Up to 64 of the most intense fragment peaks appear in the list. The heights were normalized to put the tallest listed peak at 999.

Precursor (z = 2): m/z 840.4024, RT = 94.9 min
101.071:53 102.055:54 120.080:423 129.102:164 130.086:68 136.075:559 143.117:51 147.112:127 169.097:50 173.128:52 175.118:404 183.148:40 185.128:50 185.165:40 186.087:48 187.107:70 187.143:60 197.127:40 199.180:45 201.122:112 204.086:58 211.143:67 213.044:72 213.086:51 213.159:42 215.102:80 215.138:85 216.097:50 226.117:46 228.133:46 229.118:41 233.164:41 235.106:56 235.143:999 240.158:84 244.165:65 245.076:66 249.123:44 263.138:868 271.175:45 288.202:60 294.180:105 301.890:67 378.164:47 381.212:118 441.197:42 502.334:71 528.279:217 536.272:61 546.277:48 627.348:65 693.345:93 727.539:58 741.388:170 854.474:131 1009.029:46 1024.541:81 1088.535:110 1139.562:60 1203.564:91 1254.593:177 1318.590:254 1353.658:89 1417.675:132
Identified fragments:
  120.080 imm. F
  129.102 y1-H2O+
  130.086 y1-NH3+
  136.075 imm. Y
  147.112 y1+
  187.107 int. VD-CO
  215.102 int. VD
  228.133 int. IN
  235.106 int. FS
  235.143 a2+
  263.138 b2+
  294.180 y2+
  378.164 int. YVD
  381.212 y3+
  528.279 y4+
  627.348 y5+
  741.388 y6+
  854.474 y7+
  1024.541 y9-CH4SO+
  1088.535 y9+
  1139.562 y10-CH4SO+
  1203.564 y10+
  1254.593 y11-CH4SO+
  1318.590 y11+
  1353.658 y12-CH4SO+
Suggested sequence: VYVDDSM(+15.99)INVFSFK (near certain)
PTMs: oxidation on M7
Formula: C77H114N16O24S
Calculated mass: 1678.7913 Da
Intensity explained: 66%
Bonds covered: 11 of 13

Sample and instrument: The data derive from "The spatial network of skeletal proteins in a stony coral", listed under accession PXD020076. The analysed material came from Stylophora pistillata. Sample conditions: material: skeleton (cleaned skeletal powder); treatment: BS3 cross-linking; extract: EDTA-insoluble skeletal organic matrix. The proteins had been digested by trypsin. The measurements were made on Q Exactive HF.